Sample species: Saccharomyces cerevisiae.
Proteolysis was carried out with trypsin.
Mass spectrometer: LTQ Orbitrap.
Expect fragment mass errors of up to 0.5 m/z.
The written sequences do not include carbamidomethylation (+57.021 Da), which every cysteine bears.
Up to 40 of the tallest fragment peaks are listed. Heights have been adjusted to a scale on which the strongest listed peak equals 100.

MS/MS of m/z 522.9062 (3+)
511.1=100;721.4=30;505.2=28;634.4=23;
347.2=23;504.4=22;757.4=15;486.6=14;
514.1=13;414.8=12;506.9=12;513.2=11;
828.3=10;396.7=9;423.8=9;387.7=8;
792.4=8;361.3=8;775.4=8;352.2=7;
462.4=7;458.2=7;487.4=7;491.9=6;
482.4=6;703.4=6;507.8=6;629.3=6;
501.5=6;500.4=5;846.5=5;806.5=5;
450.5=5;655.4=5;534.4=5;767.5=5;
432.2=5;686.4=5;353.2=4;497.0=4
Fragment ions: y3+ at 347.2, y4+ at 462.4, y6+ at 634.4, y7+ at 721.4, y7++ at 361.3, y8+ at 792.4, y8++ at 396.7, y9++ at 432.2, y11++ at 534.4, y13++ at 655.4, b4+ at 500.4, b8+ at 846.5, y7-H2O+ at 703.4, b4-H2O+ at 482.4, b6-H2O+ at 686.4
Sequence: EKIEFGAASDGDGDR
Confidence in the match: 99%
Lower-ranked matches: none
Modified residues: none
Molecular formula: C64H99N19O27
Species: Saccharomyces cerevisiae